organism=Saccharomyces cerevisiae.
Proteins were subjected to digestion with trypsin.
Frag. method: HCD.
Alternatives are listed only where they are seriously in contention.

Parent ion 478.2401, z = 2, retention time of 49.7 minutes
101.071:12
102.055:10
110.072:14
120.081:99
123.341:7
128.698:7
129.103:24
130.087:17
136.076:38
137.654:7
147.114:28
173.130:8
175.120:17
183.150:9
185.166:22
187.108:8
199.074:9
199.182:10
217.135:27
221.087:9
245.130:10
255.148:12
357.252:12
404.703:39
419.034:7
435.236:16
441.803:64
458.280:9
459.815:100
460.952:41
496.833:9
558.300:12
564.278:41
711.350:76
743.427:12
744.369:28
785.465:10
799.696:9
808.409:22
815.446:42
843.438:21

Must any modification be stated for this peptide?
No, nothing to report.

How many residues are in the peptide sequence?
7 residues in total.

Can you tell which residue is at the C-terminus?
Arginine, written R.

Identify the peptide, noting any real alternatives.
{"FPFEYPR": "99%"}

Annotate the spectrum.
102.055 [imm E]; 120.081 [imm F]; 136.076 [imm Y]; 175.120 [y1]; 217.135 [a2]; 245.130 [b2]; 255.148 [y2-NH3]; 404.703 [y6++]; 435.236 [y3]; 564.278 [y4]; 711.350 [y5]; 808.409 [y6]

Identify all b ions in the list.
b2.

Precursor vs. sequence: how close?
Calc. m/z 478.2373, error +6.0 ppm.

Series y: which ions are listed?
y1, y3, y4, y5 and y6.

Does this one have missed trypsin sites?
No site was missed.